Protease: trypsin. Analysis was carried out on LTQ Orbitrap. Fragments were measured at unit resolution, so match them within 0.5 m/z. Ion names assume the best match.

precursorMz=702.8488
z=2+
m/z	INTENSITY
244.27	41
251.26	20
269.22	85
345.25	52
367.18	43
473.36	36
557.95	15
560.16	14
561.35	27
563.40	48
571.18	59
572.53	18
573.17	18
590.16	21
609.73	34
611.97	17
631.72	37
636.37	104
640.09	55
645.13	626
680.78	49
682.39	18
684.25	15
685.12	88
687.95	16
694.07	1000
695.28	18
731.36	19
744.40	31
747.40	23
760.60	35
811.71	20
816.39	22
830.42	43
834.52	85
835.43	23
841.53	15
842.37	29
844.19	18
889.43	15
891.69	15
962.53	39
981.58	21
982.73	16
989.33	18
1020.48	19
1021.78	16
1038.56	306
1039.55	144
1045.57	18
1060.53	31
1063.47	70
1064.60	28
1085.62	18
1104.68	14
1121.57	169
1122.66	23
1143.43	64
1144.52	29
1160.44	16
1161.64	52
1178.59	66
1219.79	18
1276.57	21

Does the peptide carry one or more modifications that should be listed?
Yes, it has phosphorylation on T3.

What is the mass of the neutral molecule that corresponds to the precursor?
Take the m/z, subtract 1.00728, multiply what remains by 2, and you get 1403.683 Da.

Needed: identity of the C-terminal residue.
K (lysine).

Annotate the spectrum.
y2: 244.27
y3: 345.25
y5: 563.40
y7: 747.40
y8: 834.52
y9: 981.58
y10: 1038.56
y12: 1276.57
b3: 367.18
b5: 571.18
b8: 842.37
b10: 1060.53
b11: 1161.64
y11-H3PO4: 1121.57
y11-H3PO4^2: 561.35
y12-H3PO4: 1178.59
b3-H3PO4: 269.22
b5-H3PO4: 473.36
b8-H3PO4: 744.40
b10-H3PO4: 962.53
b11-H3PO4: 1063.47
precursor-H2O^2: 694.07
y8 isotope: 835.43
y9 isotope: 982.73
y10 isotope: 1039.55
b11-H3PO4 isotope: 1064.60
y11-H3PO4 isotope: 1122.66

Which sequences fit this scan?
KGT[Phospho]GFSALFATPK (near certain)

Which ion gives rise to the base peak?
m/z 694.07 is assigned as precursor-H2O^2, that is, the whole peptide after loss of water.

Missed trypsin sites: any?
Total missed: 1 (after K1).

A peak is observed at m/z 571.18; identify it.
Identity of m/z 571.18: b5 - the first 5 residues (KGTGF), charge 1+.

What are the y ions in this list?
y2, y3, y5, y7, y8, y9, y10 and y12.